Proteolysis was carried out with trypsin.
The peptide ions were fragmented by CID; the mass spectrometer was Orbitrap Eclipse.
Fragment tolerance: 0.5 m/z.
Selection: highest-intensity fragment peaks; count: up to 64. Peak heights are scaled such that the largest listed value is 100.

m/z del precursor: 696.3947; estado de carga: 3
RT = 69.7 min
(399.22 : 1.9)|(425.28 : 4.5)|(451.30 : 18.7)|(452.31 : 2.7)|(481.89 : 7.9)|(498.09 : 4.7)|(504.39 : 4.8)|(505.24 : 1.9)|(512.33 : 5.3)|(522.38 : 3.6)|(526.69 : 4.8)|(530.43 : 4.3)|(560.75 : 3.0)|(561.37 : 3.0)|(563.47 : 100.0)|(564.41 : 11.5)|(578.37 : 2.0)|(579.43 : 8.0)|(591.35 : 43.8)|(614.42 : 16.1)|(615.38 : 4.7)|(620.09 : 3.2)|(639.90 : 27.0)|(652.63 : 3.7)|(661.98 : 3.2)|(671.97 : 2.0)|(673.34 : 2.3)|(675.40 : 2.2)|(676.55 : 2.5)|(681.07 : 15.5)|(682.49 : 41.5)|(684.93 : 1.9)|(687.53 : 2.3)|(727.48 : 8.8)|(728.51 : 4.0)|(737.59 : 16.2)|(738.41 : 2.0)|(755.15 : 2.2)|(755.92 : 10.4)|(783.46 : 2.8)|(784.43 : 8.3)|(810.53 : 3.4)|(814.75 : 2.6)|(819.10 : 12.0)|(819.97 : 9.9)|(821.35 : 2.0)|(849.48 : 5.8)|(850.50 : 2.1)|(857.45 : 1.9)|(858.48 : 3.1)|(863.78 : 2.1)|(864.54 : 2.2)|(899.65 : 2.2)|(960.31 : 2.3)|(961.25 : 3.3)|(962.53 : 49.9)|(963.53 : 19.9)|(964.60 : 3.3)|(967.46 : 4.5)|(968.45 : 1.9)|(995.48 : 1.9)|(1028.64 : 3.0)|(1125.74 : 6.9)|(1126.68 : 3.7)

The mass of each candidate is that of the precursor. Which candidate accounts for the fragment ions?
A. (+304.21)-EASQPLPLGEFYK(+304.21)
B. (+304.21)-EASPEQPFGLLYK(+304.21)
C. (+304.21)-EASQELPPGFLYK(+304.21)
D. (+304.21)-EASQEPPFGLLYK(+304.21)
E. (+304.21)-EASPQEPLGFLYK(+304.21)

C, (+304.21)-EASQELPPGFLYK(+304.21). b and y ions matched in the spectrum: 5 for A, 5 for B, 10 for C, 7 for D and 5 for E.

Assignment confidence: 99%
Ions assigned: y1 = 451.30, y2 = 614.42, y3 = 727.48, y6 = 1028.64, y7 = 1125.74, y7^2 = 563.47, y8^2 = 620.09, b5 = 849.48, b6 = 962.53, b6^2 = 481.89, b7^2 = 530.43, b10^2 = 681.07, b11^2 = 737.59, b12^2 = 819.10, y1 iso1 = 452.31, y2 iso1 = 615.38, b5 iso1 = 850.50, b6 iso1 = 963.53, y7 iso1 = 1126.68